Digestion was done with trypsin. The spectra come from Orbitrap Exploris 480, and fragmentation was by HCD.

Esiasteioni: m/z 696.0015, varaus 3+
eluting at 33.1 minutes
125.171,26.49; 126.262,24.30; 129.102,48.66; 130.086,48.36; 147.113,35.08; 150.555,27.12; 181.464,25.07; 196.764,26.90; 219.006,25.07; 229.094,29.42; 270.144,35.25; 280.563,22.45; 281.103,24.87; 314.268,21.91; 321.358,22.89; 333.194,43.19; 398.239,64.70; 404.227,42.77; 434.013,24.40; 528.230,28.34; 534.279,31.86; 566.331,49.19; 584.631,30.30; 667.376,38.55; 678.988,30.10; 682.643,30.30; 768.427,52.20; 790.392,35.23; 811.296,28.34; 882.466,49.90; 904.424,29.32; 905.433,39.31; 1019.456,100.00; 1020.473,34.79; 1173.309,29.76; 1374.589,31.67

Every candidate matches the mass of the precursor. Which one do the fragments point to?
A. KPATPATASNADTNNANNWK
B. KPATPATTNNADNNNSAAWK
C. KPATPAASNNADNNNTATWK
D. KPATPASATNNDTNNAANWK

KPATPATTNNADNNNSAAWK, labeled B. For the b and y ions, the match counts are 5 for A, 12 for B, 4 for C and 4 for D.

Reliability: 0.99
Annotation: {"129.102": "y1-H2O", "130.086": "y1-NH3", "147.113": "y1", "229.094": "int NN", "270.144": "int PAT", "333.194": "y2", "398.239": "b4", "404.227": "y3", "534.279": "b11++", "566.331": "b6", "667.376": "b7", "768.427": "b8", "790.392": "y7", "882.466": "b9", "904.424": "y8", "1019.456": "y9"}